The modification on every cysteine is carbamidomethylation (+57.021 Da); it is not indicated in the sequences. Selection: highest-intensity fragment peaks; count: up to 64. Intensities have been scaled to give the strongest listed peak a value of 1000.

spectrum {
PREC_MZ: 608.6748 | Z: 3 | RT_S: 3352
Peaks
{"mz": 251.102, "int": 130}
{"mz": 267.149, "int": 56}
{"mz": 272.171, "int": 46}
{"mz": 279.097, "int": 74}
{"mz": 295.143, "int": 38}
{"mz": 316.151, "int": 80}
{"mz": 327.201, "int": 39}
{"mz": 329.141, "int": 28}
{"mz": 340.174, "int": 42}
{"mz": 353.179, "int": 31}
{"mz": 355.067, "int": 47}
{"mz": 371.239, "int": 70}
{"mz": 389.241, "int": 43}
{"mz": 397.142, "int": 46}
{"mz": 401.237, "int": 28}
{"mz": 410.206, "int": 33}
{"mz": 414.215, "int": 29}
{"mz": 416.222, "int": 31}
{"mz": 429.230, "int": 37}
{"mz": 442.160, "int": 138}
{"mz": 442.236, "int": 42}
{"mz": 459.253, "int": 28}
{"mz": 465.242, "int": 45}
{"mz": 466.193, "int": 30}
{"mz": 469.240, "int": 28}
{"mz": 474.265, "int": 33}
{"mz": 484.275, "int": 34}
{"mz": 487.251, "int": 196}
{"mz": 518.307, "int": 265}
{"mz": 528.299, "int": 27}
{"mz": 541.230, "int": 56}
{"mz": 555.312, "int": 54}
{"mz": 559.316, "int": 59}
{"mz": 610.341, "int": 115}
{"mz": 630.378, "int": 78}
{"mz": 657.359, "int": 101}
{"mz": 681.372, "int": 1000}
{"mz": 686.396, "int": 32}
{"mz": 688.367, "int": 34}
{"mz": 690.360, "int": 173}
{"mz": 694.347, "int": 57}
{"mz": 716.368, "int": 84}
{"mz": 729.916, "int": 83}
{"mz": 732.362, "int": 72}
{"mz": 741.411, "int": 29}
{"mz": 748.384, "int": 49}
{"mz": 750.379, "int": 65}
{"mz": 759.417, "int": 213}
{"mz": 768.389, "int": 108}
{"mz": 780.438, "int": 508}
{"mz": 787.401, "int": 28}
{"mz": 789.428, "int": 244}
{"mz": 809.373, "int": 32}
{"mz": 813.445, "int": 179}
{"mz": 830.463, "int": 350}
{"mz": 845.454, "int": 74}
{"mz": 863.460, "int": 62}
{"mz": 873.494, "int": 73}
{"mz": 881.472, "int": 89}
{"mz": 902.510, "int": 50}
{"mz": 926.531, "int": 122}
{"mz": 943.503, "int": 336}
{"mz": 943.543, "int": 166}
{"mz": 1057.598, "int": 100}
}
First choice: GPLSTPGSAIIAEQLIEK (confidence 0.90)
PTMs: none; Formula: C81H138N20O27; Calculated mass: 1823.0040 Da; Cleavages seen: 6 of 17; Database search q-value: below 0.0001; Protein: Serine protease SPPA, chloroplastic (SPPA, Q9C9C0); Residues: 390-407
Ion assignments:
y(3) 389.241
internal-EQLI 484.275
y(5) 630.378
y(6)-H2O 741.411
b(9)-H2O 750.379
y(6) 759.417
b(9) 768.389
y(7)-NH3 813.445
y(7) 830.463
b(10)-H2O 863.460
b(10) 881.472
y(8)-NH3 926.531
y(8) 943.543

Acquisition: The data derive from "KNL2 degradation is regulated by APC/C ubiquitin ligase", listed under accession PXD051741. The sample was taken from Arabidopsis thaliana. Recorded for this sample: extract: IgG bead affinity purification, in-gel tryptic digest. enzyme=trypsin. What were the spectra measured on? maXis.